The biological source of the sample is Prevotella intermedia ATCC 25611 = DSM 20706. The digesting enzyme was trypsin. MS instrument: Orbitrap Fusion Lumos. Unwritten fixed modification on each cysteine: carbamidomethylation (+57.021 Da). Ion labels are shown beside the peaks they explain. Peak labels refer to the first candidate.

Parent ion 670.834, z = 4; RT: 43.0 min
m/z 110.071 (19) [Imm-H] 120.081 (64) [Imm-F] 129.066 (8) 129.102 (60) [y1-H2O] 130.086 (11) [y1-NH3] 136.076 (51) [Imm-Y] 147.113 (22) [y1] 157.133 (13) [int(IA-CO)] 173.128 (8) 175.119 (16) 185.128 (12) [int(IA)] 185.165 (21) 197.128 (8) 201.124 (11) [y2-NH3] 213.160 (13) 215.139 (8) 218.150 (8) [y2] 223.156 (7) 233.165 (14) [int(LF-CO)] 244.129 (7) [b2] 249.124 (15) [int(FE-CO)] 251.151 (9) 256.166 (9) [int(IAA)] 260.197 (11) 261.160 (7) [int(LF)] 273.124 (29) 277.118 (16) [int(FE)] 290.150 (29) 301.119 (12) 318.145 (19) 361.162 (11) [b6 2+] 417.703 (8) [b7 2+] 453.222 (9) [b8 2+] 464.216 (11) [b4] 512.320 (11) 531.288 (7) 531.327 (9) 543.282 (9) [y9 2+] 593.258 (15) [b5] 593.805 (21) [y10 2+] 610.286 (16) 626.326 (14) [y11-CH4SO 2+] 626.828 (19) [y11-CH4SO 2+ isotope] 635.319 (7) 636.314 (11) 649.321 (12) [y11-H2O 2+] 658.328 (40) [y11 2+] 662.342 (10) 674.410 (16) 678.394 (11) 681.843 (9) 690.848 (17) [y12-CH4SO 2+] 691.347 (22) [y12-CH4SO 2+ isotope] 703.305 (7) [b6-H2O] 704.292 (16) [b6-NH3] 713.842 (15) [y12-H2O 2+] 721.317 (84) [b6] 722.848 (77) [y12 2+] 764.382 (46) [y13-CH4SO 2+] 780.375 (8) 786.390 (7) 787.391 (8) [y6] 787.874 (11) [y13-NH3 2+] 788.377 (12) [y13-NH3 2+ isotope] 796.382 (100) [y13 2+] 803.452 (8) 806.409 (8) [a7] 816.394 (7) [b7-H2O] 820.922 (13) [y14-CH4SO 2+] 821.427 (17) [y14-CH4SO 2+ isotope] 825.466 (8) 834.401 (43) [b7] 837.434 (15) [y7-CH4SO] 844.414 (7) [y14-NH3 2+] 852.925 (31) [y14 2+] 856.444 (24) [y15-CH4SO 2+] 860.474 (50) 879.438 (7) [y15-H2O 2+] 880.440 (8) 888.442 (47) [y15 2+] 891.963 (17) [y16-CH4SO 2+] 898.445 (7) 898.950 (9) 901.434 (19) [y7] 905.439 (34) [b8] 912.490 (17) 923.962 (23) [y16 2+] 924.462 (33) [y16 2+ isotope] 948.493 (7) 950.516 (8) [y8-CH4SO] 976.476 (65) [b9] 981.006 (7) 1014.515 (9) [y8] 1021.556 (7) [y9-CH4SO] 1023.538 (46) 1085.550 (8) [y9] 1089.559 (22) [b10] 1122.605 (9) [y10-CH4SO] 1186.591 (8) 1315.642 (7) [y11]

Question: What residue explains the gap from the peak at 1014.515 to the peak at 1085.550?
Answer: The spacing of 71.035 matches alanine (A), whose residue mass is 71.037.

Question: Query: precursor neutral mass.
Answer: The m/z less the proton mass (1.00728), all multiplied by 4, is 2679.307 Da.

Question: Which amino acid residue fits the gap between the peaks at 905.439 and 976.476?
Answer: Measured gap 71.037 versus residue mass 71.037: a match to alanine (A).

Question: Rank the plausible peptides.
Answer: KDGYEQIAALFEETAINERM(ox)HAK
P(correct): 99%
Lower-ranked matches: nothing close

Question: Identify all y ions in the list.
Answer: y1, y2, y6, y7, y8, y9, y10, y11, y12, y13, y14, y15 and y16.

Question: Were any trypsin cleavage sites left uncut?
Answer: Uncut after K1 and R19; total 2.